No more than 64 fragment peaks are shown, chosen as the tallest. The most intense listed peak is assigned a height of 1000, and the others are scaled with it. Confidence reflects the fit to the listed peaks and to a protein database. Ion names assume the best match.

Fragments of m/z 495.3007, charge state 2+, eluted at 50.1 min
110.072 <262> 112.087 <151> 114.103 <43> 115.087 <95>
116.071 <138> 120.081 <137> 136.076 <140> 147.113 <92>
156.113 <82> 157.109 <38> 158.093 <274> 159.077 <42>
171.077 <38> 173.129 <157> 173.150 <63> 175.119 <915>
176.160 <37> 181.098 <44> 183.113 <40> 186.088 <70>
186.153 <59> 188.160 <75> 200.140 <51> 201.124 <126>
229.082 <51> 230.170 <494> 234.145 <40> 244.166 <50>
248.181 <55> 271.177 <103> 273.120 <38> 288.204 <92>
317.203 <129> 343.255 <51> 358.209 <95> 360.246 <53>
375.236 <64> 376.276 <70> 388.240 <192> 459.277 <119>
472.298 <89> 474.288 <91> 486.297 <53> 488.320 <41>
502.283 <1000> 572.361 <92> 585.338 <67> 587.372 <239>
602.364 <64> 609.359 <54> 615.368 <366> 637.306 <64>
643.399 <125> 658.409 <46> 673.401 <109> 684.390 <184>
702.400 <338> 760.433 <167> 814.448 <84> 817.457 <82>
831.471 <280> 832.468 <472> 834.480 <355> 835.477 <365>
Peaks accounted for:
m/z 175.119: y1 +R
m/z 288.204: y2 +L
m/z 375.236: y3 +S
m/z 488.320: y4 +I
m/z 602.364: y5 +N
m/z 673.401: y6 +A
m/z 317.203: b1 +[+229.1629]-S
m/z 388.240: b2 +A
m/z 502.283: b3 +N
m/z 615.368: b4 +I
m/z 702.400: b5 +S
m/z 157.109: y1-H2O
m/z 158.093: y1-NH3
m/z 271.177: y2-NH3
m/z 358.209: y3-NH3
m/z 585.338: y5-NH3
m/z 684.390: b5-H2O
m/z 360.246: a2
m/z 474.288: a3
m/z 587.372: a4
m/z 486.297: parent-H2O++
m/z 173.129: IS-CO internal
m/z 183.113: IS-H2O internal
m/z 186.088: AN internal
m/z 201.124: IS internal
m/z 112.087: Imm-R-NH3
m/z 230.170: intact tag
Matches: {"[+229.1629]-SANISLR": 0.99}
Calculated monoisotopic mass: 988.5868 Da | Cleavages seen: 6 of 6 | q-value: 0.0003 | Observed mass: 988.587 Da | Residues the ladder does not order: none

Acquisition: The sample was obtained from Drosophila melanogaster. The digest was prepared with trypsin. MS/MS fragmentation: HCD.